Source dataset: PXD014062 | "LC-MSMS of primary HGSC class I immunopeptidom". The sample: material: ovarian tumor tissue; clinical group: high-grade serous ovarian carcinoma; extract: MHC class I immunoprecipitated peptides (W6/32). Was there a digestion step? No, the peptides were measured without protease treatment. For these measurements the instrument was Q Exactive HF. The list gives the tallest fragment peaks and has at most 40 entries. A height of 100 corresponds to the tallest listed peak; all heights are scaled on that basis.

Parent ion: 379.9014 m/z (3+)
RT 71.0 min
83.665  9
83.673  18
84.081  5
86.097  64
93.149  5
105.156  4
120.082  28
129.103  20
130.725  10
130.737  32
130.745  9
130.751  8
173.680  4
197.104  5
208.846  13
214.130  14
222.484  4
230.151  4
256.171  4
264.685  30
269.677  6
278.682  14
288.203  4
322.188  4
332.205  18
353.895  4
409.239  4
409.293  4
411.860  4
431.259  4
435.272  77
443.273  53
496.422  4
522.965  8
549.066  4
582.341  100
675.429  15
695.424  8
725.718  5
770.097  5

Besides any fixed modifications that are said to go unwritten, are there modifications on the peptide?
None to report.

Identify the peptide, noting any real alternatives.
{"GRTKIFIRF": 0.99}

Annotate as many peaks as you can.
y4 = 582.34 | y3 = 435.27 | immonium L/I = 86.10 | b4 = 443.27 | immonium F = 120.08 | b5^2+ = 278.68 | b2 = 214.13 | y5 = 695.42 | b5-H2O^2+ = 269.68 | immonium K-NH3 = 84.08 | b2-NH3 = 197.10 | y2 = 322.19 | int. TK = 230.15